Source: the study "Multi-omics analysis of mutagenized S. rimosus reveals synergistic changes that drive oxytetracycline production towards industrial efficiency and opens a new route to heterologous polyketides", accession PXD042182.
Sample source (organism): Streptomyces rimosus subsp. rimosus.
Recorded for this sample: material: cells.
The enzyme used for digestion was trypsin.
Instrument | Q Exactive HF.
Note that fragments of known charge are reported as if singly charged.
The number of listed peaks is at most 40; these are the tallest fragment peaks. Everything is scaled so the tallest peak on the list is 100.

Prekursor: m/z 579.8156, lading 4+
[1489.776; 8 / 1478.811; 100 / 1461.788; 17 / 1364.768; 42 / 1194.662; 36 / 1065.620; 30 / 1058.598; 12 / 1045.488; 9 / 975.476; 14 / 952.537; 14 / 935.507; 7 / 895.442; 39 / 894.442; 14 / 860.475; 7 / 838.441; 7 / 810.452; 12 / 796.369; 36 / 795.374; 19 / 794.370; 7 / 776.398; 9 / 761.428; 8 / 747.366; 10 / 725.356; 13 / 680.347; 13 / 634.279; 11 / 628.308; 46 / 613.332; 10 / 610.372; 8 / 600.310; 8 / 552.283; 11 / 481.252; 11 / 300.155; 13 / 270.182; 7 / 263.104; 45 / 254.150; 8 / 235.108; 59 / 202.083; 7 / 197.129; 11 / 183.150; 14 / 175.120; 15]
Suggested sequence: IDRDQPLNGLELGERPAPVAR [0.90]
Modified residues: none
Calculated monoisotopic mass: 2315.2346 Da
Precursor mass error: -0.6 ppm
Bond coverage: 9 of 20
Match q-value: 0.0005
Organism: Streptomyces rimosus
Order not fixed by the main ion series: I1-Q5, G9-L10, G13-R15, P16-A20
Annotation: 175.12 -> y1 | 197.13 -> int PV | 300.16 -> int GLE | 600.31 -> a5 | 610.37 -> y6 | 628.31 -> b5 | 725.36 -> b6 | 810.45 -> a7 | 838.44 -> b7 | 935.51 -> y9-NH3 | 952.54 -> y9 | 1065.62 -> y10 | 1194.66 -> y11 | 1364.77 -> y13 | 1461.79 -> y14-NH3 | 1478.81 -> y14